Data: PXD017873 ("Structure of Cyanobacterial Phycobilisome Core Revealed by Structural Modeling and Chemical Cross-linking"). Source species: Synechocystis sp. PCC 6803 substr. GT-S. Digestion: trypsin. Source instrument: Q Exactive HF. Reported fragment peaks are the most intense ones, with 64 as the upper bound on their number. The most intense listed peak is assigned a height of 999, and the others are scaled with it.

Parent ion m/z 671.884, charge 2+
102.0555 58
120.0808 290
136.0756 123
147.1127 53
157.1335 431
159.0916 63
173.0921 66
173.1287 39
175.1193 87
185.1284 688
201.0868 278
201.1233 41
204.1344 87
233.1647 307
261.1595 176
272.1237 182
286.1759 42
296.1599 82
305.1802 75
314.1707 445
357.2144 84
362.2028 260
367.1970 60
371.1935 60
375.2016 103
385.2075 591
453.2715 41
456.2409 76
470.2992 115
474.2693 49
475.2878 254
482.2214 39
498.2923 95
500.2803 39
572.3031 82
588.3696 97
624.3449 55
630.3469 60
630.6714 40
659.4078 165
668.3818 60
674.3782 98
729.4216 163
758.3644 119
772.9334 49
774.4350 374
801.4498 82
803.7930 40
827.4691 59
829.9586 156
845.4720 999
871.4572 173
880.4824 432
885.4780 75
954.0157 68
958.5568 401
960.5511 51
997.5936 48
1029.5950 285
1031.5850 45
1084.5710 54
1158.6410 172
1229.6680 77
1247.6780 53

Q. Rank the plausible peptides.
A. LAEAIADAILGTGK
Conf.: near certain, 99%

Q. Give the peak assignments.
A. imm. E (102.0555) | y1 (147.1127) | a2 (157.1335) | AE-CO internal (173.0921) | b2 (185.1284) | AE internal (201.0868) | y2 (204.1344) | AEA internal (272.1237) | a3 (286.1759) | b3-H2O (296.1599) | y3 (305.1802) | b3 (314.1707) | a4 (357.2144) | y4 (362.2028) | b4-H2O (367.1970) | AIAD internal (371.1935) | b4 (385.2075) | a5 (470.2992) | y5 (475.2878) | b5 (498.2923) | y6 (588.3696) | y7 (659.4078) | y8 (774.4350) | y9-H2O (827.4691) | y9 (845.4720) | y10 (958.5568) | y11 (1029.5950) | y12 (1158.6410) | y13 (1229.6680)

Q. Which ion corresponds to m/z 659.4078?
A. Ion: y7. m/z: 659.4078. Corresponds to the last 7 residues (AILGTGK), charge 1+.

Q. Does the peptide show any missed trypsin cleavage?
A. Missed sites: 0.

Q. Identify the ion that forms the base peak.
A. Identity of m/z 845.4720: y9 - the last 9 residues (ADAILGTGK), charge 1+.

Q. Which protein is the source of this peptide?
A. Probable dihydroneopterin aldolase (folB, P74342), residues 75 to 88.